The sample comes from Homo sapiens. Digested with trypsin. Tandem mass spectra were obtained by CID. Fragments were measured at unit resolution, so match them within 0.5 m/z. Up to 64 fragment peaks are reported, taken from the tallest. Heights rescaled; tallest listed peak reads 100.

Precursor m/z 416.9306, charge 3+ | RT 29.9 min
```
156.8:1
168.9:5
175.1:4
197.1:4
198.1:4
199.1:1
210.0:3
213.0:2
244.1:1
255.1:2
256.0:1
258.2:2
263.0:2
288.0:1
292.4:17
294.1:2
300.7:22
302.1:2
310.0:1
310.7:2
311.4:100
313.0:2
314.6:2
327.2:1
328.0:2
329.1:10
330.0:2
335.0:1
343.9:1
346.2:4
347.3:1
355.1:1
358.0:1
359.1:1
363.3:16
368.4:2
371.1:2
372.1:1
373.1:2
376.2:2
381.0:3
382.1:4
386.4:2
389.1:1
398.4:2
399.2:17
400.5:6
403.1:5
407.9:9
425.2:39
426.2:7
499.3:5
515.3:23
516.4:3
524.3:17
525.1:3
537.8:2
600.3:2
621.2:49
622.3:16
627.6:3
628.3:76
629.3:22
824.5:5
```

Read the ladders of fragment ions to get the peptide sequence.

Precursor m/z 416.9306 at 3+ works out to 1247.770 Da neutral mass.

The y ladder begins at 19.018 (water plus a proton) and is read from the C-terminus:
y1 175.1: +156.1 = R
y3 425.2: +250.1 = a gap that may be H + L/I, or S + Y (this step gives no order)
y4 524.3: +99.1 = V
y5 621.2: +96.9 = P
From the last y ion to the intact peptide (MH+): 627.6 = an open gap

b ions in order from the N-terminus, measured from a proton (1.007):
b1 329.1: +328.1 = V with the terminal +229.16
b2 515.3: +186.2 = W
b3 628.3: +113.0 = L/I
b5 824.5: +196.2 = a gap that may be P + V (this step gives no order)
Gap between the last b ion and the whole peptide (MH+, less water): 406.3 = an open gap

Result: [TMT6plex]-VWLPV<gap 250.1>R, incomplete where a mass is shown. Each L may be isoleucine.

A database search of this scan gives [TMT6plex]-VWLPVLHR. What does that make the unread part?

- LH: calculated 250.143, observed 250.1
The whole peptide comes to 1247.771 Da, against 1247.770 measured.

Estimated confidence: 0.99
Peak annotations:
mz,ion
311.4,y5++
628.3,b3+
621.2,y5+
425.2,y3+
515.3,b2+
629.3,b3+ M+1
524.3,y4+
622.3,y5+ M+1
363.3,b4++
329.1,b1+
426.2,y3+ M+1
824.5,b5+
175.1,y1+
525.1,y4+ M+1
516.4,b2+ M+1
537.8,b7++